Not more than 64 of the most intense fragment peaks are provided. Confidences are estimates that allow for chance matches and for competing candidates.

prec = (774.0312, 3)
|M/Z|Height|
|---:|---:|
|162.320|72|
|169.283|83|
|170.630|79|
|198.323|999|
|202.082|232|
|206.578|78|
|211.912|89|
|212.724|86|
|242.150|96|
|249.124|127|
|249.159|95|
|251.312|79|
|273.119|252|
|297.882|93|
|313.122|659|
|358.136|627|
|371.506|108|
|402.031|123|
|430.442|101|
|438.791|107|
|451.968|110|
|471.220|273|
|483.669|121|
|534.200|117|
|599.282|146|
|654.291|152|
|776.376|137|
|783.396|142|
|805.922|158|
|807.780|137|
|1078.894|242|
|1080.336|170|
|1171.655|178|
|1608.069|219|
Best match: NDQLQALFTESEFVNSALYM (0.90)
Modified residues: none; Error: -0.5 ppm; Neutral mass: 2319.072 Da
Explained peaks:
| m/z | ion |
|---|---|
| 313.122 | y2 |
| 358.136 | b3 |
| 471.220 | b4 |
| 599.282 | b5 |
| 783.396 | b7 |
| 202.082 | a2 |
| 273.119 | NSA internal |

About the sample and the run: Organism(s): Schistosoma mansoni. Recorded for this sample: material: esophageal fragment; time: adult, 45 days after mouse infection. Digestion was done with trypsin.